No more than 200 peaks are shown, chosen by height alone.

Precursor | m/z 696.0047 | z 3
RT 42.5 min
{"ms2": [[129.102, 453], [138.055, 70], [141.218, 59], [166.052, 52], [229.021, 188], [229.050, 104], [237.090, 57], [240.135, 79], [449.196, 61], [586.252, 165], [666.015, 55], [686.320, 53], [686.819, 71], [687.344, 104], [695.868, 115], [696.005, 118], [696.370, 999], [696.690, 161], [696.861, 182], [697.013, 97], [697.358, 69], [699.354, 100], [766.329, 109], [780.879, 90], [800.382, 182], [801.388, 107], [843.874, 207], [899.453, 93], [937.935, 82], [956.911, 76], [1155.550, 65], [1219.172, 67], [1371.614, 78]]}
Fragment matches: 240.135 is b2-H2O | 449.196 is y3 | 586.252 is y4 | 686.320 is y11^2+ | 686.819 is y11^2+ isotope | 696.005 is parent^3+ | 766.329 is y12^2+ | 800.382 is y6 | 801.388 is y6 isotope | 899.453 is y7 | 1371.614 is y11
Call: KEALIC[Carbamidomethyl]PTC[Carbamidomethyl]NVTIHNRC[Carbamidomethyl]
Estimated probability: 90%
Alternative assignments: n/a
Precursor mass error: +0.2 ppm | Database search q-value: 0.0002 | Protein: Rho guanine nucleotide exchange factor 2 (ARHGEF2, Q92974) | Order not fixed by the main ion series: K1-I5, P7-N10, T12-I13, N15-C17

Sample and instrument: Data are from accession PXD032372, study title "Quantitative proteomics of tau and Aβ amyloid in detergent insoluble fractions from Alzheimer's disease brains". Species: Homo sapiens. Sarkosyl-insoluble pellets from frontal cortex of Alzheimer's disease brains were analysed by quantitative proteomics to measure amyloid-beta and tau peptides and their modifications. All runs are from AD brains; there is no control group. The sample: material: frontal cortex; clinical group: Alzheimer's disease. Enzymatic digestion was performed using Lys-N. Mass spectrometer: Orbitrap Eclipse. Fragmentation method: HCD.